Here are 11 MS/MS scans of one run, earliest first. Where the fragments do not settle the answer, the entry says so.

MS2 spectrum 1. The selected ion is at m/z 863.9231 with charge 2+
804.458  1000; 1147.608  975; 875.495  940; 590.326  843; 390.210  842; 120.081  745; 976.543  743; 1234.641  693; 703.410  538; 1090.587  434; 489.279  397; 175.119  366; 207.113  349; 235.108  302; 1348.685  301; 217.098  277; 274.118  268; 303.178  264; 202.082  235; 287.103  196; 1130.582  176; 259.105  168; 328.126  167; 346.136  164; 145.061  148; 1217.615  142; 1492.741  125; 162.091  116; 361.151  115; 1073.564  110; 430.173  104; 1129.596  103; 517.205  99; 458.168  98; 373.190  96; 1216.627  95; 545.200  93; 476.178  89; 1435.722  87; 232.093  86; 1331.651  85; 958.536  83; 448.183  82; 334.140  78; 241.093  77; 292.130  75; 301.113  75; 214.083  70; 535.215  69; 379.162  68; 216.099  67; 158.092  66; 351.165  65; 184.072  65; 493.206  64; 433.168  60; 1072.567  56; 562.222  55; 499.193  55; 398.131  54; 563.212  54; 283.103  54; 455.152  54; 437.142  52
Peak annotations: 175.119 y1 +R; 303.178 y3 +GA; 390.210 y4 +S; 590.326 y6 +SI; 703.410 y7 +L; 804.458 y8 +T; 875.495 y9 +A; 976.543 y10 +T; 1090.587 y11 +N; 1147.608 y12 +G; 1234.641 y13 +S; 1348.685 y14 +N; 1435.722 y15 +S; 1492.741 y16 +G; 235.108 b2 +FS; 292.130 b3 +G; 379.162 b4 +S; 493.206 b5 +N; 158.092 y1-17; 958.536 y10-18; 1072.567 y11-18; 1073.564 y11-17; 1129.596 y12-18; 1130.582 y12-17; 1216.627 y13-18; 1217.615 y13-17; 1331.651 y14-17; 217.098 b2-18; 274.118 b3-18; 361.151 b4-18; 476.178 b5-17; 562.222 b6-18; 563.212 b6-17; 207.113 a2; 351.165 a4; 145.061 int(SG); 184.072 int(SN-18); 202.082 int(SN); 214.083 int(SGS-18); 216.099 int(NT); 232.093 int(SGS); 241.093 int(GSN-18); 259.105 int(GSN); 346.136 int(SGSN); 120.081 F immonium
Peptide: FSGSNSGNTATLSISGAR (likely, 75%)

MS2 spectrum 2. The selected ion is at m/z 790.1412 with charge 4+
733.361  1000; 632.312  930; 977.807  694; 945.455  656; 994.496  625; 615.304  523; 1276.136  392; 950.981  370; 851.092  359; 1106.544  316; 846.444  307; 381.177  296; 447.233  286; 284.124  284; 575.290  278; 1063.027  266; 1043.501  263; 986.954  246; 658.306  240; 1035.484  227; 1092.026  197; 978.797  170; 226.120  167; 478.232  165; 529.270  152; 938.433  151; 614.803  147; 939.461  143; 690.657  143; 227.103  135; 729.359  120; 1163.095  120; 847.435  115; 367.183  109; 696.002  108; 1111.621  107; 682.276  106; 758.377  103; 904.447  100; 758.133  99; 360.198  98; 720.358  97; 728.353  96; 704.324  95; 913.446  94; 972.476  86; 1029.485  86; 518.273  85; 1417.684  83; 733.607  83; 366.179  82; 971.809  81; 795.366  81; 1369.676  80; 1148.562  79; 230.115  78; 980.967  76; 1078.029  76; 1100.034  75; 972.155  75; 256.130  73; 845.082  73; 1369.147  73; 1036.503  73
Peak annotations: 360.198 y4; 447.233 y5 +S; 518.273 y6 +A; 575.290 y7 +G; 632.312 y8 +G; 733.361 y9 +T; 367.183 y9(2+); 846.444 y10 +L; 950.981 y20(2+); 994.496 y21(2+) +S; 1063.027 y22(2+) +H; 1106.544 y23(2+) +S; 1163.095 y24(2+) +L; 1276.136 y26(2+) +PE; 851.092 y26(3+); 1369.147 y28(2+) +GE; 1417.684 y29(2+) +P; 977.807 y30(3+) +P; 733.607 y30(4+); 226.120 b3 +GAP; 227.103 int(EP); 230.115 int(QT); 284.124 int(PGE); 381.177 int(PPGE); 478.232 int(PPPGE)
Peptide: GAPPPGEPELSHSGSERPEQTGLLTGGASGGAR selected as M+1 (near certain, 99%)

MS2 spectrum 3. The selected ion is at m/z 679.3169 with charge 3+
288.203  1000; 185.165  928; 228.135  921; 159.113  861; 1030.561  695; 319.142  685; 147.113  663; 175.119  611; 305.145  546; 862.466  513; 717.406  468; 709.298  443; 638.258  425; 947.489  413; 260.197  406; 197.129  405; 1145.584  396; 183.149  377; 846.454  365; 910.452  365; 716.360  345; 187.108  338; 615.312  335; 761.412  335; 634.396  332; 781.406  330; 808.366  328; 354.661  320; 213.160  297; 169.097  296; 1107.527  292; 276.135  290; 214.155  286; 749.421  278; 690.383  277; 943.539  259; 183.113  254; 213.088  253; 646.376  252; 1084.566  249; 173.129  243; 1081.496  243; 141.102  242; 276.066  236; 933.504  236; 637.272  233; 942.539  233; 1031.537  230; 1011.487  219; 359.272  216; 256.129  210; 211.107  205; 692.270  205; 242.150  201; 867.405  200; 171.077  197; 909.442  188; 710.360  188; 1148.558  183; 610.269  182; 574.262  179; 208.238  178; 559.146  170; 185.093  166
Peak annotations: 147.113 y1 +K; 260.197 y2 +L; 634.396 y5 +FQV; 749.421 y6 +D; 909.442 y7 +C(cam); 1081.496 y9 +GD; 242.150 b2 +QL; 637.272 b5-18; 638.258 b5-17; 319.142 b5-18(2+); 709.298 b6-17; 354.661 b6-18(2+); 808.366 b7-17; 692.270 b12-18(2+); 214.155 a2; 910.452 y7 13C
Peptide: QLM(ox)EHAVEGDC(cam)DFQVLK selected as M+1 (near certain, 98%)

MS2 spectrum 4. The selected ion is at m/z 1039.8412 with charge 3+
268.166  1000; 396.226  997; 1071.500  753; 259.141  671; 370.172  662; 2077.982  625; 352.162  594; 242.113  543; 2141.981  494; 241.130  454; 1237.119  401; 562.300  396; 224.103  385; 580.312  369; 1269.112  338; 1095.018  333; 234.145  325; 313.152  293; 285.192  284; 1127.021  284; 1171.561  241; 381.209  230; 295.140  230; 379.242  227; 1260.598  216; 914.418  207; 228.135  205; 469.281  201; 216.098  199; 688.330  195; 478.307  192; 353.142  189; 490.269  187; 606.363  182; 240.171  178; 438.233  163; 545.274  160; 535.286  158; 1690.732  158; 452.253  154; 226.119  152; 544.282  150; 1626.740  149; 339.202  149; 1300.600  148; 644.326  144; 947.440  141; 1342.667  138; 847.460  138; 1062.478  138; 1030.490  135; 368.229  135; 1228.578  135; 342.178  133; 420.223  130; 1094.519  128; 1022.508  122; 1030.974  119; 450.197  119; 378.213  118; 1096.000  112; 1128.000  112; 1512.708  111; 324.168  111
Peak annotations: 234.145 y2 +SK; 381.209 y3 +F; 544.282 y4 +Y; 688.330 y6 +GS; 914.418 y8 +PE; 1171.561 y10 +TR; 1300.600 y11 +E; 1690.732 y14 +NM(ox)E; 2141.981 y19; 1071.500 y19(2+); 1269.112 y23(2+); 242.113 b3 +GPS; 370.172 b4 +Q; 580.312 b6 +PL; 847.460 b9 +PAV; 1626.740 y14-64; 2077.982 y19-64; 1062.478 y19-18(2+); 1127.021 y20-17(2+); 1260.598 y23-17(2+); 224.103 b3-18; 352.162 b4-18; 353.142 b4-17; 450.197 b5-17; 562.300 b6-18; 342.178 a4; 216.098 int(SQ); 226.119 int(QP); 228.135 int(VQ); 268.166 int(PAV); 295.140 int(PSQ-18); 313.152 int(PSQ); 339.202 int(QPL); 396.226 int(PAVQ); 452.253 int(PSGPI); 606.363 int(PLPAVQ)
Peptide: GPSQPLPAVQPSGPINM(ox)EETRPEGSYFSK selected as M+1 (very likely, 85%)

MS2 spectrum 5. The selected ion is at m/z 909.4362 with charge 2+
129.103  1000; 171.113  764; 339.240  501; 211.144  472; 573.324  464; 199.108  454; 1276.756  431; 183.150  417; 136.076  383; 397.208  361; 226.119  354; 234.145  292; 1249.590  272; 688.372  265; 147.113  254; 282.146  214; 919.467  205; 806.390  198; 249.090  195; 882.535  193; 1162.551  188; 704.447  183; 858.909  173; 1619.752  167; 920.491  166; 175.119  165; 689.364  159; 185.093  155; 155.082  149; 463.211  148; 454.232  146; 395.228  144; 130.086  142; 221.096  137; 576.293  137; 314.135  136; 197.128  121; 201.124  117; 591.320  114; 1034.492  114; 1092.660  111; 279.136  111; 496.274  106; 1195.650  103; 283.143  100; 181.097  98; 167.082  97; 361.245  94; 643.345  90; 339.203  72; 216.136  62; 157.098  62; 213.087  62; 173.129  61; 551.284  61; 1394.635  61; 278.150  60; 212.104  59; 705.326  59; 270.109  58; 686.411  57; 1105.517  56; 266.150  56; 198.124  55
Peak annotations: 147.113 y1 +K; 234.145 y2 +S; 397.208 y3 +Y; 496.274 y4 +V; 643.345 y5 +F; 1394.635 y12; 1619.752 y14 +PQ; 858.909 y15(2+) +P; 199.108 b2 +TP; 129.103 y1-18; 130.086 y1-17; 216.136 y2-18; 181.097 b2-18; 278.150 b3-18; 171.113 a2; 339.203 int(PQL); 454.232 int(PQLD); 551.284 int(PPQLD); 136.076 Y immonium
Peptide: TPPQLDSDGTYFVYSK (near certain, 99%)

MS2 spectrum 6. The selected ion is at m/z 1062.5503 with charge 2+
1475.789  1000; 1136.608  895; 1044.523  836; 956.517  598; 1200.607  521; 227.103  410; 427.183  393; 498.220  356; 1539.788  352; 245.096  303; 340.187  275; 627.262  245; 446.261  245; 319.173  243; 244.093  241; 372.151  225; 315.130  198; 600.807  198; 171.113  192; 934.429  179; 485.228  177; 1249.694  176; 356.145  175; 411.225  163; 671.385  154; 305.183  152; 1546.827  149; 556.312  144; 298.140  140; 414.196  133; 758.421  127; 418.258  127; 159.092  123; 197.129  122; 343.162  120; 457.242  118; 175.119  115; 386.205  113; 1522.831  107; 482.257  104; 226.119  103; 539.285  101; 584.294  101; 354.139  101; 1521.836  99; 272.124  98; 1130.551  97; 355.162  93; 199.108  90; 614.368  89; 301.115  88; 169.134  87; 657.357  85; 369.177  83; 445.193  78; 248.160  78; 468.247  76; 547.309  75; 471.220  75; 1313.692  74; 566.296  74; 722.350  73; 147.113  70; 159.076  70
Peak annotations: 175.119 y1 +R; 319.173 y3 +GS; 614.368 y6 +PVV; 671.385 y7 +G; 758.421 y8 +S; 956.517 y10 +PT; 1200.607 y12 +PM(ox); 600.807 y12(2+); 1313.692 y13 +L; 1539.788 y15 +PE; 171.113 b2 +GI; 1136.608 y12-64; 1249.694 y13-64; 1475.789 y15-64; 1546.827 y16-64; 566.296 b7-18; 244.093 int(N(deam)GA); 272.124 int(VN(deam)G); 298.140 int(APE); 315.130 int(N(deam)GAA); 340.187 int(PEL); 343.162 int(VN(deam)GA); 369.177 int(AAPE); 411.225 int(APEL); 539.285 int(PTSGPV)
Peptide: GIVN(deam)GAAPELPM(ox)PTSGPVVGSR selected as M+1 (very likely, 90%)

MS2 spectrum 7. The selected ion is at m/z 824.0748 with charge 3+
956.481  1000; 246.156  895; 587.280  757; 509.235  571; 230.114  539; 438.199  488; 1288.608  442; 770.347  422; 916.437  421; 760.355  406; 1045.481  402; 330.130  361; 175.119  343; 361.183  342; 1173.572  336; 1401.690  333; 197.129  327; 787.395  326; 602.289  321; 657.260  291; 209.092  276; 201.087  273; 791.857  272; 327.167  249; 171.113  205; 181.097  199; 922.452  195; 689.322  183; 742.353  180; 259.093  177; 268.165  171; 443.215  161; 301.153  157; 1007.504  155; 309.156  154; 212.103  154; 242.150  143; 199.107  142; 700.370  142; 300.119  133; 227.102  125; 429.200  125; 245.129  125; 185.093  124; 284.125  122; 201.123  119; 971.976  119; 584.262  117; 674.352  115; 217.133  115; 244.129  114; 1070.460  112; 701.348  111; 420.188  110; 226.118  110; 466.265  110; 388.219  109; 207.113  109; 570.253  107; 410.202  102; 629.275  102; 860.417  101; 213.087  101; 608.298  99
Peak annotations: 175.119 y1 +R; 361.183 y3 +GE; 181.097 y3(2+); 587.280 y5 +PE; 700.370 y6 +L; 787.395 y7 +S; 916.437 y8 +E; 1045.481 y9 +E; 1173.572 y10 +K; 1288.608 y11 +D; 1401.690 y12 +L; 701.348 y12(2+); 922.452 y16(2+); 971.976 y17(2+) +V; 1007.504 y18(2+) +A; 227.102 b2 +EP; 570.253 y5-17; 209.092 b2-18; 438.199 b4-18; 509.235 b5-18; 199.107 a2; 171.113 int(AV); 201.087 int(AE); 201.123 int(SL); 212.103 int(TQ-18); 230.114 int(TQ); 242.150 int(AVA); 244.129 int(DK); 259.093 int(EE); 284.125 int(PEG); 301.153 int(TQA); 309.156 int(PTQ-18); 327.167 int(PTQ); 330.130 int(AEE); 429.200 int(VAEE); 443.215 int(AEEI)
Peptide: EPTQAVAEEILDKEESLPEGER selected as M+1 (near certain, 99%)

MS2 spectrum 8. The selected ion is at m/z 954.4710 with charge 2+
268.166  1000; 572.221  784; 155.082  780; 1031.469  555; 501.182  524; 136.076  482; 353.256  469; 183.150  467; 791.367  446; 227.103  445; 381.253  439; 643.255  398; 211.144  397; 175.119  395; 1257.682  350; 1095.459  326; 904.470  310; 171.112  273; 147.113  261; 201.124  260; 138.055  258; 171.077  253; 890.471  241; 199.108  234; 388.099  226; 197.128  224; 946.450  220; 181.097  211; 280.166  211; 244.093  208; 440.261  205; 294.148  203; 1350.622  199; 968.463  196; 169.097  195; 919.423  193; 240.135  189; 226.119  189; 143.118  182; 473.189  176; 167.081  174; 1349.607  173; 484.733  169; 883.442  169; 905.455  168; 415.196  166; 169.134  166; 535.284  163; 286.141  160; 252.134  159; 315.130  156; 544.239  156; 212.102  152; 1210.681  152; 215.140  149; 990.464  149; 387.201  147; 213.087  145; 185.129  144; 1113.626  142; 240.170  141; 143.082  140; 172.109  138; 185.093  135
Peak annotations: 147.113 y1 +K; 294.148 y2 +M(ox); 1095.459 y9; 211.144 b2 +LP; 268.166 b3 +G; 381.253 b4 +L; 1031.469 y9-64; 1349.607 y12-64; 183.150 a2; 240.170 a3; 353.256 a4; 252.134 int(PGP); 415.196 int(PGPY); 544.239 int(PGPYE); 136.076 Y immonium; 1350.622 y12-64 13C
Peptide: LPGLLGNFPGPYEEEM(ox)K selected as M+1 (toss-up, 45%); else LPGLLGNFP(ox)GPYEEEMK selected as M+1 (long shot, 5%)

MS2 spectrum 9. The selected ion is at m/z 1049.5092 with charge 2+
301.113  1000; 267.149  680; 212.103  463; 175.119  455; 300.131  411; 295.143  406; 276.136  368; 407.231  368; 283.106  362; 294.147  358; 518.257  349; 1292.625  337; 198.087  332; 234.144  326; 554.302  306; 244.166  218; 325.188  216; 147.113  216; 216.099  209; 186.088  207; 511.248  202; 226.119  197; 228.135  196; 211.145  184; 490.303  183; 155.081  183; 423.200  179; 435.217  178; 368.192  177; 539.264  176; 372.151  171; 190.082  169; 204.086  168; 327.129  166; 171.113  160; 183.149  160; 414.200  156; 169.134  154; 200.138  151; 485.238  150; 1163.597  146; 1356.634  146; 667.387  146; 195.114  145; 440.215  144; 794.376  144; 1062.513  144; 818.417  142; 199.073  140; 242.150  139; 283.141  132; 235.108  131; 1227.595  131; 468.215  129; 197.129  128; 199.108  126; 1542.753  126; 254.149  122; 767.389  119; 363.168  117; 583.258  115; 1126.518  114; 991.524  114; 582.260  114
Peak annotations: 147.113 y1 +K; 294.147 y2 +M(ox); 407.231 y3 +L; 554.302 y4 +F; 667.387 y5 +L; 1227.595 y11; 1356.634 y12 +E; 1542.753 y14 +SV; 301.113 b3 +N(deam)GQ; 414.200 b4 +L; 485.238 b5 +A; 490.303 y4-64; 1163.597 y11-64; 283.106 b3-18; 468.215 b5-17
Peptide: N(deam)GQLAASVETAGDSELFLM(ox)K (very likely, 95%); else NGQ(deam)LAASVETAGDSELFLM(ox)K (long shot, 5%)

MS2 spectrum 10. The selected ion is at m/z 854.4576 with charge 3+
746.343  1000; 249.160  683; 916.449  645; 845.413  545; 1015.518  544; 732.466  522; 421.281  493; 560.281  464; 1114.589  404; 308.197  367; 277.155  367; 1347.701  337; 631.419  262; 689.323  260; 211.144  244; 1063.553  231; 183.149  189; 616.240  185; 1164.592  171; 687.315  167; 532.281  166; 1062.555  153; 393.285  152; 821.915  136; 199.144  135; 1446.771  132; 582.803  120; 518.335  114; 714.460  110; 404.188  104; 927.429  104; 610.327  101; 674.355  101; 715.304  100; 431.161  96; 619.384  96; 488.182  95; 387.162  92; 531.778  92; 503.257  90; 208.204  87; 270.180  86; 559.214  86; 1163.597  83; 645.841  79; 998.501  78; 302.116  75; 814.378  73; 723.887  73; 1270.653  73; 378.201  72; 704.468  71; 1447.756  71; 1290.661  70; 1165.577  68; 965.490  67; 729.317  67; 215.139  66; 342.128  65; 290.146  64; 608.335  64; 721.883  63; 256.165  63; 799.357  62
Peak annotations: 290.146 y2 +DR; 404.188 y3 +N; 503.257 y4 +V; 560.281 y5 +G; 689.323 y6 +E; 746.343 y7 +G; 845.413 y8 +V; 916.449 y9 +A; 1015.518 y10 +V; 1114.589 y11 +V; 211.144 b2 +LP; 308.197 b3 +P; 421.281 b4 +L; 518.335 b5 +P; 631.419 b6 +L; 732.466 b7 +T; 1347.701 b14; 1446.771 b15 +V; 387.162 y3-17; 729.317 y7-17; 998.501 y10-17; 714.460 b7-18; 183.149 a2; 393.285 a4; 704.468 a7; 199.144 int(VV); 215.139 int(LT); 256.165 int(GVV); 270.180 int(VVA); 302.116 int(P(ox)GM); 431.161 int(P(ox)GME); 488.182 int(P(ox)GMEG); 619.384 int(PPLPLT)
Peptide: LPPLPLTP(ox)GMEGAGVVVAVGEGVNDR selected as M+1 (likely, 75%); else LPPLPLTPGM(ox)EGAGVVVAVGEGVNDR selected as M+1 (long shot, 25%)

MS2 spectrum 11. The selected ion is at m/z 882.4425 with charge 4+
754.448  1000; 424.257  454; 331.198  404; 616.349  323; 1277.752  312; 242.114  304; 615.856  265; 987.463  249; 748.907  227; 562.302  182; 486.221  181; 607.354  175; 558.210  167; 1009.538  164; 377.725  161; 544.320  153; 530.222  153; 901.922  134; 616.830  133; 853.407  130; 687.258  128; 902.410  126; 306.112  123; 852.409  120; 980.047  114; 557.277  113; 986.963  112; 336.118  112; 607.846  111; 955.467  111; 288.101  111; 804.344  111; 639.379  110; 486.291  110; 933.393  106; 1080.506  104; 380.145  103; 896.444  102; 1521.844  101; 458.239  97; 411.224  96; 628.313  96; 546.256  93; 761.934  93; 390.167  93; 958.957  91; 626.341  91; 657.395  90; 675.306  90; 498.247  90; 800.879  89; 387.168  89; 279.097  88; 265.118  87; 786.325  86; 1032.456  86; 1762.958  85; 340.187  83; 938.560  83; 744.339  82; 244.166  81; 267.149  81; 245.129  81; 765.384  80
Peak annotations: 331.198 y3 +PSK; 657.395 y6 +PTK; 754.448 y7 +P; 377.725 y7(2+); 1277.752 y12; 639.379 y12(2+); 980.047 y19(2+); 804.344 b7; 933.393 b8 +E; 1032.456 b9 +V; 687.258 b6-18; 242.114 int(PGS); 336.118 int(YDG); 340.187 int(PLE); 380.145 int(TYD); 390.167 int(PYE); 411.224 int(PLEA); 424.257 int(PPTK)
Peptide: EEGPYEVEVTYDGVPVPGSPFPLEALPPTKPSK selected as M+1 (very likely, 90%)

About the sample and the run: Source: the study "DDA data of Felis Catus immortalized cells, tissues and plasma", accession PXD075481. The sample was taken from Felis catus. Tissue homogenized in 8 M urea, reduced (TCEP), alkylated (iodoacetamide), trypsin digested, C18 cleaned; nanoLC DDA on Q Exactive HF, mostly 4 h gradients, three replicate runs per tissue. The sample: material: brain tissue; health: healthy. The enzyme used for digestion was trypsin. Instrument used: Q Exactive HF. Fragmentation used: HCD.